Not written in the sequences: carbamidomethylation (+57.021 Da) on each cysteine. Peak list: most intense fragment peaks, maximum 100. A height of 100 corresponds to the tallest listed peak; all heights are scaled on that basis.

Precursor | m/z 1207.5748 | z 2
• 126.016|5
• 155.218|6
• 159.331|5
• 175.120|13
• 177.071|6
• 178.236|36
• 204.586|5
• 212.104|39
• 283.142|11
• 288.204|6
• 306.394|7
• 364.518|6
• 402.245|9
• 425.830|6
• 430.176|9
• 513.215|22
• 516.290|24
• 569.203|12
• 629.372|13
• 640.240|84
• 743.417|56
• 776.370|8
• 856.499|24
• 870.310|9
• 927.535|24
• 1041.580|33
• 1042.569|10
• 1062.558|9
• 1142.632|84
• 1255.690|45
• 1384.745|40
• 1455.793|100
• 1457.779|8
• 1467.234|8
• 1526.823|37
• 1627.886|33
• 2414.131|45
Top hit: (-17.03)-QDMPNAM(+15.99)TAAELTNALNLNNLR
P(correct): 98%
Chemical formula: C99H164N30O36S2 | Calculated mass: 2413.1366 Da | Error: -0.6 ppm | Cleavages seen: 16 of 21 | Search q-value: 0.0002 | From protein: ADP-ribosylation factor (LOC118271968, A0A2H1VE15) | Organism: Spodoptera frugiperda | Neutral mass: 2413.135 Da
Ion assignments: 175.12 -> y1 | 212.10 -> int. PN | 283.14 -> int. PNA | 288.20 -> y2 | 402.25 -> y3 | 430.18 -> int. PNAM(+15.99) | 516.29 -> y4 | 569.20 -> b5 | 629.37 -> y5 | 640.24 -> b6 | 743.42 -> y6 | 856.50 -> y7 | 870.31 -> b8-H2O | 927.54 -> y8 | 1041.58 -> y9 | 1142.63 -> y10 | 1384.75 -> y12 | 1455.79 -> y13 | 1526.82 -> y14 | 1627.89 -> y15 | 2414.13 -> p

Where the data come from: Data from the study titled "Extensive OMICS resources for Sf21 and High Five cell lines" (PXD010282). Species in the dataset: Spodoptera frugiperda and Trichoplusia ni. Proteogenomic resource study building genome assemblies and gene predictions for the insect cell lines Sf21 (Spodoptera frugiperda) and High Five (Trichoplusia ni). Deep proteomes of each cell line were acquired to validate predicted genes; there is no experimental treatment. For digestion, trypsin was used. The peak lists were processed by MaxQuant, which moves fragments of known charge to their 1+ m/z.